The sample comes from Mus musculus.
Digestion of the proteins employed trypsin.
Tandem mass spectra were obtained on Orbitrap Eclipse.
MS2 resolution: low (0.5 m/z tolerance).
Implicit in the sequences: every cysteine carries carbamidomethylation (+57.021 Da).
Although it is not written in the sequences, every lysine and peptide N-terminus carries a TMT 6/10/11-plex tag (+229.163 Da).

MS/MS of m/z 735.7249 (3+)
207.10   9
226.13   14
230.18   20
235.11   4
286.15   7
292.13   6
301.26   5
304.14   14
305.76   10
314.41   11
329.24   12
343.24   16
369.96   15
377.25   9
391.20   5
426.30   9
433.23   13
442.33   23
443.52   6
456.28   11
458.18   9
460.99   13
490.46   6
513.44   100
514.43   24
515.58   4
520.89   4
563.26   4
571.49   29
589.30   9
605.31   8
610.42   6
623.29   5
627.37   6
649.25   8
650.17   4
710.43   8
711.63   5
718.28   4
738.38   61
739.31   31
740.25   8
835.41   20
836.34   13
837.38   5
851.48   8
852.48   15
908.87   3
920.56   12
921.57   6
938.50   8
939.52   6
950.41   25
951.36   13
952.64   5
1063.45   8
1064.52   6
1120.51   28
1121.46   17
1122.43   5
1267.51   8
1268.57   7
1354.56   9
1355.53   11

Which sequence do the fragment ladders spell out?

Precursor m/z 735.7249, charge 3+, neutral mass 2204.153 Da.

y ladder, starting at 19.018 for water plus a proton, read from the C-terminus:
y2 304.14: +285.12 = a gap that could be E + R, or V + W
y3 433.23: +129.09 = E
y5 649.25: +216.02 = a gap that could be D + T, or E + S
y? 835.41: +186.16 = a gap that could be W, or A + D, or E + G, or S + V
y? 950.41: +115.00 = D
y? 1063.45: +113.04 = L/I
y? 1120.51: +57.06 = G
y? 1267.51: +147.00 = F
y? 1354.56: +87.05 = S
Remaining mass between the last y ion and MH+: 850.60 = a gap that this step does not resolve

The b ions, taken from the N-terminus, build up from a proton (1.007):
b1 329.24: +328.23 = V with the terminal +229.16
b2 442.33: +113.09 = L/I
b3 513.44: +71.11 = A
b4 610.42: +96.98 = P
b5 738.38: +127.96 = Q
b6 851.48: +113.10 = L/I
b7 938.50: +87.02 = S

Putting the steps together: VLAPQLSFGLD<gap 186.16><gap 216.02>E<gap 285.12>. This is not a full sequence. L stands for leucine or isoleucine, which have the same mass.

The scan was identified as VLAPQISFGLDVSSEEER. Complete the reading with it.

186.16 = VS (calculated 186.100)
216.02 = SE (calculated 216.075)
285.12 = ER (calculated 285.144)
Its calculated mass is 2204.153 Da, and the precursor gives 2204.153.

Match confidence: 0.99
Peak annotations:
  513.44 b3
  738.38 b5
  739.31 b5 13C
  1120.51 y10
  950.41 y8
  514.43 b3 13C
  442.33 b2
  835.41 y7
  1121.46 y10 13C
  369.96 b5²⁺
  304.14 y2
  951.36 y8 13C
  836.34 y7 13C
  433.23 y3
  329.24 b1
  920.56 b7-H2O
  305.76 b4²⁺
  426.30 b6²⁺
  1354.56 y12
  1063.45 y9
  851.48 b6
  938.50 b7
  1267.51 y11
  649.25 y5
  1268.57 y11 13C
  286.15 y2-H2O
  443.52 b2 13C
  610.42 b4
  1064.52 y9 13C
  939.52 b7 13C
  301.26 a1
  718.28 y6-H2O
  650.17 y5 13C